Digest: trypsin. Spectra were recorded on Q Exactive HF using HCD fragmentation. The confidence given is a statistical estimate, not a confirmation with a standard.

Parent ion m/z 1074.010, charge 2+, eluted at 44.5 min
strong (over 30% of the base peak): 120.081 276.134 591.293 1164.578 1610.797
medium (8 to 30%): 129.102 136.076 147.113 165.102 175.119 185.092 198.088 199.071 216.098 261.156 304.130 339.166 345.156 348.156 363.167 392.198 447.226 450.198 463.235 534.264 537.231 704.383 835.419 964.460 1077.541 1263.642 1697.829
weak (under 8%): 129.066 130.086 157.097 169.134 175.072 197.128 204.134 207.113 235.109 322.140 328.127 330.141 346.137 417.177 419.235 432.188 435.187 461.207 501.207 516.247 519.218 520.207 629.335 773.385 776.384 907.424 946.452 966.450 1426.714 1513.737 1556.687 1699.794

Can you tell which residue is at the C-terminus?
Lysine (K)

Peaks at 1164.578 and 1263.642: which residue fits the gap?
The peaks are 99.064 apart, matching valine (V) with residue mass 99.068.

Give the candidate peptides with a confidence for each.
SSFQSPSYVSIEMIGAAMGGK, probability 99%

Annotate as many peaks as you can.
{"147.113": "y1+", "204.134": "y2+", "261.156": "y3+", "392.198": "y4+", "463.235": "y5+", "591.293": "y7+", "704.383": "y8+", "835.419": "y9+", "964.460": "y10+", "1077.541": "y11+", "1164.578": "y12+", "1263.642": "y13+", "1426.714": "y14+", "1513.737": "y15+", "1610.797": "y16+", "1697.829": "y17+", "175.072": "b2+", "322.140": "b3+", "450.198": "b4+", "537.231": "b5+", "129.102": "y1-H2O+", "130.086": "y1-NH3+", "946.452": "y10-H2O+", "304.130": "b3-H2O+", "432.188": "b4-H2O+", "519.218": "b5-H2O+", "520.207": "b5-NH3+", "129.066": "internal-GA", "157.097": "internal-SP-CO", "185.092": "internal-SP", "198.088": "internal-QS-H2O", "207.113": "internal-SF-CO", "216.098": "internal-QS", "235.109": "internal-SF", "276.134": "internal-FQ", "345.156": "internal-SFQ-H2O", "348.156": "internal-PSY", "363.167": "internal-SFQ", "435.187": "internal-SPSY", "447.226": "internal-PSYV", "461.207": "internal-SIEM", "120.081": "immonium F", "136.076": "immonium Y"}

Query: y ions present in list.
y1, y2, y3, y4, y5, y7, y8, y9, y10, y11, y12, y13, y14, y15, y16 and y17.